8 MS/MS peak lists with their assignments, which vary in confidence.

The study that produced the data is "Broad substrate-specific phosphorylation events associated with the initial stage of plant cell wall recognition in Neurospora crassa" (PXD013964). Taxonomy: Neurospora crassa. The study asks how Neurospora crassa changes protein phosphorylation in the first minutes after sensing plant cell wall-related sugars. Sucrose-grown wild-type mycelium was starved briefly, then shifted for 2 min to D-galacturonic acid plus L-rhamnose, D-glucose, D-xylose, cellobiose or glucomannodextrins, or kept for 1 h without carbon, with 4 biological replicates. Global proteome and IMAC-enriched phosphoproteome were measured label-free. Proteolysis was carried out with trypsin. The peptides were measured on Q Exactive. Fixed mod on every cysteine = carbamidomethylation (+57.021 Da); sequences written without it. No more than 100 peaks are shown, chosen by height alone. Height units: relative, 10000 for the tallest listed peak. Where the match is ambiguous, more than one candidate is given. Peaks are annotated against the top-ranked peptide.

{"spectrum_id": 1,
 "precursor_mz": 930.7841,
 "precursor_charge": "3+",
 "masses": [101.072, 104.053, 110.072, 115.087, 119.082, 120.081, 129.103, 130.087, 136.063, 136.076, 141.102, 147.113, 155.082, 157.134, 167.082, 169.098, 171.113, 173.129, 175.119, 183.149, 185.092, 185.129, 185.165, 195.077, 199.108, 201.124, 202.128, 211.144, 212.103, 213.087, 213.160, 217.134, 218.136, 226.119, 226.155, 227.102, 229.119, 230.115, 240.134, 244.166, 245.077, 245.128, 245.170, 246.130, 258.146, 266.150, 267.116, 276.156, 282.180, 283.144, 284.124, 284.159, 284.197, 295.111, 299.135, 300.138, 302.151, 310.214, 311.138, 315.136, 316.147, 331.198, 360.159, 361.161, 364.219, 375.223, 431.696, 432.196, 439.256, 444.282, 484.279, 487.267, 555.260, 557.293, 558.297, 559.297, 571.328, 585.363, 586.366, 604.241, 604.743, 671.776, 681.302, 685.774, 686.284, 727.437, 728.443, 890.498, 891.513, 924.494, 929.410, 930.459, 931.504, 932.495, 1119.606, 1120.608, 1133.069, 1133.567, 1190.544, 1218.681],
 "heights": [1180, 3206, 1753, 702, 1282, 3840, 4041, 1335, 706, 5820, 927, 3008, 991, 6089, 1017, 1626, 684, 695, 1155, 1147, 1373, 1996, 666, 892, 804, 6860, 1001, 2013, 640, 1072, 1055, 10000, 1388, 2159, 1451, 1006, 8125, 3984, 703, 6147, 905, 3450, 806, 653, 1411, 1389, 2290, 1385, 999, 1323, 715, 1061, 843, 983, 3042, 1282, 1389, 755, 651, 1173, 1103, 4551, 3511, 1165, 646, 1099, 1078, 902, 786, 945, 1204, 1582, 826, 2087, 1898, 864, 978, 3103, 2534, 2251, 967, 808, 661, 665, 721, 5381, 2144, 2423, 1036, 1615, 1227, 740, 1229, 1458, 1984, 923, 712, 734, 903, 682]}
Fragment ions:
imm(Q)	101.072
imm(F)	120.081
y_1-18	129.103
y_1-17	130.087
imm(Y)	136.076
y_1	147.113
a_2	157.134
b_2	185.129
y_2-18	226.155
y_2	244.166
y_2 isotope	245.170
internal PSV-18	266.150
b_3	282.180
internal PSV	284.159
internal PFG	302.151
y_3	331.198
y_7^2	364.219
y_4	444.282
internal PSVLS	484.279
y_7	727.437
y_7 isotope	728.443
y_8	890.498
y_10	1119.606
y_10 isotope	1120.608
y_11	1218.681
Assignment: ALPFGSEDARS[Phospho]PTYVTQYPSVLSPK [favoured] or ALPFGSEDARSPT[Phospho]YVTQYPSVLSPK [outside chance] or ALPFGS[Phospho]EDARSPTYVTQYPSVLSPK [outside chance]
These differ only in where the modification sits.

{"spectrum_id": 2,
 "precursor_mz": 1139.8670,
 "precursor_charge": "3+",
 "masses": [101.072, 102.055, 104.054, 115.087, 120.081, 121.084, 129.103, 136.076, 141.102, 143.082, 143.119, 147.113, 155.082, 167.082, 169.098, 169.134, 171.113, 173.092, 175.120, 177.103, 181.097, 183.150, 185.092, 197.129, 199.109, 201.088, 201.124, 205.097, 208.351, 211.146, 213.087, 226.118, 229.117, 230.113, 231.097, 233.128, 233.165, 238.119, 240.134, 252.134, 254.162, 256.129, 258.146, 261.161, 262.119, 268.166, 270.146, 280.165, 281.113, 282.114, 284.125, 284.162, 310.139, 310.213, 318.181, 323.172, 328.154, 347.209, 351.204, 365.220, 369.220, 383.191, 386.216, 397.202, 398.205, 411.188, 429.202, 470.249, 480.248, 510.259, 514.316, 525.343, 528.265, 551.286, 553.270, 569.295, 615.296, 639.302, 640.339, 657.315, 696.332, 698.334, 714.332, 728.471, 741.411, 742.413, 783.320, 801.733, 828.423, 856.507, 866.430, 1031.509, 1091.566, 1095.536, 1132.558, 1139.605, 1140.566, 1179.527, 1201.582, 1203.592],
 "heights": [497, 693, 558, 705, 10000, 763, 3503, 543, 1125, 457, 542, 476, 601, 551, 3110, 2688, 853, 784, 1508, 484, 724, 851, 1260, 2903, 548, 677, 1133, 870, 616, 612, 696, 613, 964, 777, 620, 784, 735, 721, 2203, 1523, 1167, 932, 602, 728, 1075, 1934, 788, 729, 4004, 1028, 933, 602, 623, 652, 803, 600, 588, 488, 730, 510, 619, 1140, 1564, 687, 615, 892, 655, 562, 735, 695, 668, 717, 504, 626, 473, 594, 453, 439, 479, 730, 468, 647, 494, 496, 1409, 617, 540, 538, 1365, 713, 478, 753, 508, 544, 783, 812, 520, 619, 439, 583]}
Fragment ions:
imm(E)	102.055
imm(F)	120.081
imm(F) isotope	121.084
imm(Y)	136.076
y_1	175.120
internal GAT	230.113
internal VAS-18	240.134
b_2	254.162
internal VAS	258.146
internal FVA	318.181
b_7-18^2	411.188
y_4	470.249
b_7-98	741.411
b_7-98 isotope	742.413
y_11	1031.509
y_12	1132.558
b_10	1179.527
b_26-98^2	1201.582
y_13	1203.592
Assignment: RPFVAST[Phospho]PENPYAGAGATATSSATGGGGYGISHAR picked at isotope +1 [uncertain] or RPFVAS[Phospho]TPENPYAGAGATATSSATGGGGYGISHAR picked at isotope +1 [outside chance]
These differ only in where the modification sits.

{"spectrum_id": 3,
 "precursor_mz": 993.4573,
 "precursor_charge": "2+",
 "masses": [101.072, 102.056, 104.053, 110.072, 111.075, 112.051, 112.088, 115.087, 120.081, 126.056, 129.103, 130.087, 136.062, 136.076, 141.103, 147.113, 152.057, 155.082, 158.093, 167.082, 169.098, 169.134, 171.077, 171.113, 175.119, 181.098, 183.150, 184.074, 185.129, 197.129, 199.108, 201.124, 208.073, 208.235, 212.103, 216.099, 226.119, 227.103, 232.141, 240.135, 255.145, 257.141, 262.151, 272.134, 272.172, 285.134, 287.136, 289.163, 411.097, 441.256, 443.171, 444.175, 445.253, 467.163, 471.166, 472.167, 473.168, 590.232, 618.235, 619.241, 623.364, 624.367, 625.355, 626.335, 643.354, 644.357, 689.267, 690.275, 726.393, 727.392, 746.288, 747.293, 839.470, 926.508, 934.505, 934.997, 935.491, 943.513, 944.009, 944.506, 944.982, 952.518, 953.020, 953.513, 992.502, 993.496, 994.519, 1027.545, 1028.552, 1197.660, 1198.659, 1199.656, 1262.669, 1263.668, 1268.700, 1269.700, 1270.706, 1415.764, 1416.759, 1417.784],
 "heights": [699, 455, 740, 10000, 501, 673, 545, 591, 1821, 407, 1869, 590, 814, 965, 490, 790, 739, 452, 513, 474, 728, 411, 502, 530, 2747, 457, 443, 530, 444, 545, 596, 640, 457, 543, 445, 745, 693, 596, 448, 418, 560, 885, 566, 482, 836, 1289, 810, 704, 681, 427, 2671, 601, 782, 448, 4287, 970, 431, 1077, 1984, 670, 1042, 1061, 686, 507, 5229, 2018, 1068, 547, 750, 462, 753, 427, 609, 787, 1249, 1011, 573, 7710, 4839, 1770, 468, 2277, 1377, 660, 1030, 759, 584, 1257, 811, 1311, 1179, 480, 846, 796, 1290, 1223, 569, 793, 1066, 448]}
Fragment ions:
imm(M)	104.053
imm(H)	110.072
imm(H) isotope	111.075
imm(R-17)	112.088
imm(F)	120.081
y_1-17	158.093
internal GL	171.113
y_1	175.119
internal PT-18	181.098
internal PT	199.108
internal SL	201.124
internal HF-28	257.141
y_2-17	272.134
internal HF	285.134
y_2	289.163
a_4	443.171
a_4 isotope	444.175
y_4	445.253
b_4	471.166
b_4 isotope	472.167
b_4 2nd isotope	473.168
b_5	618.235
b_5 isotope	619.241
y_6-17	626.335
y_6	643.354
y_6 isotope	644.357
b_6	689.267
b_6 isotope	690.275
y_7-98	726.393
y_7-98 isotope	727.392
b_7	746.288
b_7 isotope	747.293
y_8-98	839.470
y_9-98	926.508
y_10-98	1027.545
y_10-98 isotope	1028.552
y_12-98	1197.660
y_12-98 isotope	1198.659
y_12-98 2nd isotope	1199.656
y_13-98	1268.700
y_13-98 isotope	1269.700
y_13-98 2nd isotope	1270.706
y_14-98	1415.764
y_14-98 isotope	1416.759
Assignment: DSMHFAGLTSLT[Phospho]PTGVNR picked at isotope +2 [probable] or DSMHFAGLTS[Phospho]LTPTGVNR picked at isotope +2 [outside chance]
These differ only in where the modification sits.
Intensity explained: 52%

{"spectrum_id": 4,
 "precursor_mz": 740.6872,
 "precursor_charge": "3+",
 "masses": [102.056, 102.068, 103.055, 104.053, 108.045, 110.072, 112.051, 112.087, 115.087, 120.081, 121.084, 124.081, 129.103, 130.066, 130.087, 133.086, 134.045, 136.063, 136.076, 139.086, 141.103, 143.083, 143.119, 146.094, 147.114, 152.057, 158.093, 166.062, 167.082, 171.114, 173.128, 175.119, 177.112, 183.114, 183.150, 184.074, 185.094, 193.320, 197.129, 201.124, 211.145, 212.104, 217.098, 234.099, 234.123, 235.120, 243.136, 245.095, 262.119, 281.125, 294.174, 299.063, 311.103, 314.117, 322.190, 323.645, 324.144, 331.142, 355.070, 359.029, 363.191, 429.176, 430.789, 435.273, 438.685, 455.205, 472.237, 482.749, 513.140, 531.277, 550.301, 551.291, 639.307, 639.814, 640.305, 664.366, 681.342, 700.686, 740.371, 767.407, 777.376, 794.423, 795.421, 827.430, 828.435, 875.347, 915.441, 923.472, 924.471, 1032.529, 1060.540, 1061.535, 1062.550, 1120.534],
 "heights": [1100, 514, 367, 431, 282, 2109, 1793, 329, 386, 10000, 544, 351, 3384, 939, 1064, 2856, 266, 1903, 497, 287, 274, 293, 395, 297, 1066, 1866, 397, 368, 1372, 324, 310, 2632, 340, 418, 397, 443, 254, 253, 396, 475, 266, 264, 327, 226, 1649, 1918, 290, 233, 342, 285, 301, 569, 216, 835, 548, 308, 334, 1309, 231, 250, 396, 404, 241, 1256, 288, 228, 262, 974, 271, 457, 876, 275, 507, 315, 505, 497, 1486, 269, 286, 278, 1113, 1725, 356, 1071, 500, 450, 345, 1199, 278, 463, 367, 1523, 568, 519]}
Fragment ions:
imm(E)	102.056
imm(H)	110.072
imm(R-17)	112.087
imm(F)	120.081
imm(F) isotope	121.084
y_1-18	129.103
y_1-17	130.087
imm(Y)	136.076
y_1	147.114
b_3-98	363.191
b_7-18^2	429.176
y_7^2	482.749
y_8^2	531.277
y_4	551.291
internal PHYLE	640.305
y_5	664.366
b_7-98	777.376
y_6	827.430
y_6 isotope	828.435
b_7	875.347
b_10-98	1060.540
y_8	1061.535
Assignment: RHS[Phospho]NVSNPSVPHYLEQFK picked at isotope +1 [uncertain] or RHSNVS[Phospho]NPSVPHYLEQFK picked at isotope +1 [outside chance] or RHSNVSNPS[Phospho]VPHYLEQFK picked at isotope +1 [outside chance]
These differ only in where the modification sits.

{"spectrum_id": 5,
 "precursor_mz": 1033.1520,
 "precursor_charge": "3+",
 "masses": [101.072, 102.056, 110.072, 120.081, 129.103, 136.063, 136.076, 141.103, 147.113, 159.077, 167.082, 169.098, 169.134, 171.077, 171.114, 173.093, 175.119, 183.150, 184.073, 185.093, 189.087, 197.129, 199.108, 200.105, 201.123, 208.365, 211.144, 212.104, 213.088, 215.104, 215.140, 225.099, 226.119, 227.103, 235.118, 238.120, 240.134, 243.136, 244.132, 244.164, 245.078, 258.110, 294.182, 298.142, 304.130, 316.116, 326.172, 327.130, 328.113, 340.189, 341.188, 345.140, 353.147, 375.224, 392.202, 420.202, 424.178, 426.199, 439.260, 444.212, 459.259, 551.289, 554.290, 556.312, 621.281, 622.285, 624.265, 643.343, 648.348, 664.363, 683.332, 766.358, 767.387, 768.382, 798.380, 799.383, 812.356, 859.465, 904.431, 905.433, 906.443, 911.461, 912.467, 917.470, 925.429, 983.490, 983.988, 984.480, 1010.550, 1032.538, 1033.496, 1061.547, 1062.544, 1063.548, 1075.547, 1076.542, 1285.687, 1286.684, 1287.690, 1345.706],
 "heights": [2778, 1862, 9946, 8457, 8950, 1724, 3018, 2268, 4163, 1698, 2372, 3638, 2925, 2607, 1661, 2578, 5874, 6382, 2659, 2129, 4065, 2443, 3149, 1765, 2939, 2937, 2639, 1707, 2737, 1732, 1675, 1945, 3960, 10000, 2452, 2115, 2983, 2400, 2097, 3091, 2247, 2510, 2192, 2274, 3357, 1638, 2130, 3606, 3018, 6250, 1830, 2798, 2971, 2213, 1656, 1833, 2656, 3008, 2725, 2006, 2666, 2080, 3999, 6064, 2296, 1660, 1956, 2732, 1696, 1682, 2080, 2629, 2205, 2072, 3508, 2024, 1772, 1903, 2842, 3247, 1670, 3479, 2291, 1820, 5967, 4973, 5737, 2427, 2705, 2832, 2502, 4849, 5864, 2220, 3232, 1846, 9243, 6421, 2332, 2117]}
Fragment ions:
imm(E)	102.056
imm(H)	110.072
imm(F)	120.081
y_1-18	129.103
y_1	147.113
b_2-18	171.077
b_2	189.087
b_3-18	258.110
internal EAP	298.142
internal DAE	316.116
internal PEI	340.189
b_4-18	345.140
y_3	375.224
b_5-18	444.212
y_11^2	643.343
y_7	859.465
y_15^2	905.433
y_9	1075.547
y_9 isotope	1076.542
y_11	1285.687
y_11 isotope	1286.684
y_11 2nd isotope	1287.690
Assignment: STSSVDAEAPEIVDET[Phospho]VPLSESFHIVEK picked at isotope +2 [uncertain] or STSS[Phospho]VDAEAPEIVDETVPLSESFHIVEK picked at isotope +2 [outside chance] or STS[Phospho]SVDAEAPEIVDETVPLSESFHIVEK picked at isotope +2 [outside chance]
These differ only in where the modification sits.

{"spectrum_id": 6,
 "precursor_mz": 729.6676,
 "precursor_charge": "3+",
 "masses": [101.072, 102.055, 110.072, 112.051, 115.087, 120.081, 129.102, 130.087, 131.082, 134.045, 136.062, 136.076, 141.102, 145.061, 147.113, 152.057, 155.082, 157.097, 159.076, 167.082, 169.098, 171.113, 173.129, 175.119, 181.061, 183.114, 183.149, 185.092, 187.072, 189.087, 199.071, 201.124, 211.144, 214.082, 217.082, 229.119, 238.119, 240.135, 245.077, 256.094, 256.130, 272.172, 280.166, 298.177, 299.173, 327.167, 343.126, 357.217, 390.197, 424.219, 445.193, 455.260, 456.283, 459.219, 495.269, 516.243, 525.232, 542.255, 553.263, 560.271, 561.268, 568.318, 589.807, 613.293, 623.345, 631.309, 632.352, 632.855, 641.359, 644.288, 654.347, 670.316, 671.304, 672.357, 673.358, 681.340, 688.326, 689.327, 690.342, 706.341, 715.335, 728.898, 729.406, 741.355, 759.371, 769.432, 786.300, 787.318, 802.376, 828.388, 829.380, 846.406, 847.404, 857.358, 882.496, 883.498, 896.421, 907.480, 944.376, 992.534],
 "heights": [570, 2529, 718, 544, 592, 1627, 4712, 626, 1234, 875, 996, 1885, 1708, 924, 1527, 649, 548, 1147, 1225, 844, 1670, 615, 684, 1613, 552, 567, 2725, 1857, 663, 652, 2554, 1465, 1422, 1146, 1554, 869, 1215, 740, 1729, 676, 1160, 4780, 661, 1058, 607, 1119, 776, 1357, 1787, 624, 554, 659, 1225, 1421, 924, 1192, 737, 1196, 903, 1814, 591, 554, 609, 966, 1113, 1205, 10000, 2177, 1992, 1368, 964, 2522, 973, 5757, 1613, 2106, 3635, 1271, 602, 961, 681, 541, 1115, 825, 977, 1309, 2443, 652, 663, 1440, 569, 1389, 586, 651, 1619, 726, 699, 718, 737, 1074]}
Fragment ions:
imm(E)	102.055
y_1-18	129.102
y_1-17	130.087
y_1	147.113
b_2-17	211.144
internal PLS-18	280.166
internal PLS	298.177
b_3	357.217
y_4	390.197
internal EVSE	445.193
b_4	456.283
y_5-98	459.219
y_6-98	560.271
b_12-17^2	613.293
y_7-98	631.309
b_6-18	654.347
b_6	672.357
b_6 isotope	673.358
y_8-98	688.326
y_8-98 isotope	689.327
y_9-98	759.371
y_8	786.300
y_10-98	846.406
y_10-98 isotope	847.404
y_18-17^2	857.358
b_8	882.496
b_8 isotope	883.498
y_10	944.376
Assignment: KVEVSEPLSGSESAGATS[Phospho]GGEK picked at isotope +1 [probable] or KVEVSEPLSGSESAGAT[Phospho]SGGEK picked at isotope +1 [outside chance]
These differ only in where the modification sits.
Intensity explained: 33%

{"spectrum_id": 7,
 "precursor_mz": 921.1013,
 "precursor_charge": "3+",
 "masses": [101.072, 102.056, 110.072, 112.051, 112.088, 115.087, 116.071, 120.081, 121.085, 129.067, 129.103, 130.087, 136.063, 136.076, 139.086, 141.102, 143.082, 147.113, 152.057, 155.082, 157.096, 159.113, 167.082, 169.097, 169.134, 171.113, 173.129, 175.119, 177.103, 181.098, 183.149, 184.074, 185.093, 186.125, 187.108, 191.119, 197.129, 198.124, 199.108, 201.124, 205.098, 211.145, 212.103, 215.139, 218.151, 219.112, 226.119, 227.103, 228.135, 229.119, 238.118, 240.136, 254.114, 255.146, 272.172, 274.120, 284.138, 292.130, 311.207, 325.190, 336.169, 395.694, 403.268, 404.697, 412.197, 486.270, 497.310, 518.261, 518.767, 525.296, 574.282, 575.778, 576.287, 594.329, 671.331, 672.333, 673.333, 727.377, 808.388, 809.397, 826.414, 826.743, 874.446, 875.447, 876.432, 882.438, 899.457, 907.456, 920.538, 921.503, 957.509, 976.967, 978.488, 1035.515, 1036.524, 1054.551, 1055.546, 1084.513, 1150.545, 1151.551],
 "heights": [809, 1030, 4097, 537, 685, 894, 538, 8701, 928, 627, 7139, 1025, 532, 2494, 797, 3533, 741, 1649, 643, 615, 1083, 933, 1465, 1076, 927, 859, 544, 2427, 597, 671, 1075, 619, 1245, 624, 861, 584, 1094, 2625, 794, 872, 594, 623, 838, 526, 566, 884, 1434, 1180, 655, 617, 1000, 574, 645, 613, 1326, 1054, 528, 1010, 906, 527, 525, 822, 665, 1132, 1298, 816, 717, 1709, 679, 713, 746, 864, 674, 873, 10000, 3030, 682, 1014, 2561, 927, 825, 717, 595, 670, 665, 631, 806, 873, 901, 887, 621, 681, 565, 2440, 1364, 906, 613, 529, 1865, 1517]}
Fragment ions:
imm(E)	102.056
imm(H)	110.072
imm(R-17)	112.088
a_2	159.113
b_2-18	169.097
y_1	175.119
b_2	187.108
internal GAV	228.135
y_2-17	255.146
y_2	272.172
y_6^2	336.169
y_7^2	404.697
b_5-18	497.310
y_10^2	518.261
y_10^2 isotope	518.767
y_5	574.282
y_11^2	575.778
y_6	671.331
y_6 isotope	672.333
y_6 2nd isotope	673.333
y_7	808.388
y_7 isotope	809.397
y_8	907.456
y_9	978.488
y_10	1035.515
y_10 isotope	1036.524
y_11	1150.545
y_11 isotope	1151.551
Assignment: VSSKIDVS[Phospho]DKTEELN[Deamidated]GAVHPGMNPR [probable]
Intensity explained: 37%

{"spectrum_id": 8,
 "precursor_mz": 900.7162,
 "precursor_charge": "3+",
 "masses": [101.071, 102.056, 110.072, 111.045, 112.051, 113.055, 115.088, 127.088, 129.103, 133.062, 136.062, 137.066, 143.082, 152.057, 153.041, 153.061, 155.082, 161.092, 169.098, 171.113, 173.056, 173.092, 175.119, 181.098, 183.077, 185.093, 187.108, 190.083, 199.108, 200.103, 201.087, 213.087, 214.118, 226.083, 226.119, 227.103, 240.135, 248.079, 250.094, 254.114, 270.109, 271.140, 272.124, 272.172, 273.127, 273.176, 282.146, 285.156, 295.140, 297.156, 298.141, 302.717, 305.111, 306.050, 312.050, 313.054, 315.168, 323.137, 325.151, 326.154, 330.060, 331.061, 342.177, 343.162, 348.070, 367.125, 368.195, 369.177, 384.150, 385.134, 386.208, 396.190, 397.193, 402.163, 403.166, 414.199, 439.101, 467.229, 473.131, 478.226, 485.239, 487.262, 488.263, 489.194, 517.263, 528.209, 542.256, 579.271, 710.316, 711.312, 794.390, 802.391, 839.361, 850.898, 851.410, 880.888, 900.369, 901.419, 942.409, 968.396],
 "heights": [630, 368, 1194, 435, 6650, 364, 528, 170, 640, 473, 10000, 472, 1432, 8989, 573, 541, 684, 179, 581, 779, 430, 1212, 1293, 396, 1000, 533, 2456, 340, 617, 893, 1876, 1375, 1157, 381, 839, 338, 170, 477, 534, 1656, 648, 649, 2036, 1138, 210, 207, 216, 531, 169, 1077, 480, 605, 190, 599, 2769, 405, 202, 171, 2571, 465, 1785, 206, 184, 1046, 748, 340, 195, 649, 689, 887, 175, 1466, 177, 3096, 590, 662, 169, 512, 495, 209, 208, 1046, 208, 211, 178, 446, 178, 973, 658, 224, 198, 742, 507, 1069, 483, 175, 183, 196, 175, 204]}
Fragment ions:
imm(Q)	101.071
a_1	102.056
imm(H)	110.072
y_1	133.062
y_2-17	173.056
a_2	173.092
b_2-18	183.077
y_2	190.083
b_2	201.087
internal AAA	214.118
b_3-18	254.114
internal PDG	270.109
internal AAQ	271.140
b_3	272.124
b_3 isotope	273.127
internal ING	285.156
y_3	305.111
a_4	315.168
b_4-18	325.151
b_4-18 isotope	326.154
internal AAAQ	342.177
b_4	343.162
y_4-18	384.150
y_4-17	385.134
b_5-18	396.190
b_5-18 isotope	397.193
y_4	402.163
y_4 isotope	403.166
b_5	414.199
b_6-18	467.229
b_6	485.239
y_6-98	528.209
b_18-17^2	850.898
Assignment: EAAAAAQAGTPTTSHSHQEINGS[Phospho]PDGN picked at isotope +1 [outside chance] or EAAAAAQAGTPTTSHSHQEIN[Deamidated]GS[Phospho]PDGN [outside chance] or EAAAAAQAGTPTTSHS[Phospho]HQEINGSPDGN picked at isotope +1 [outside chance] or EAAAAAQAGT[Phospho]PTTSHSHQEINGSPDGN picked at isotope +1 [outside chance]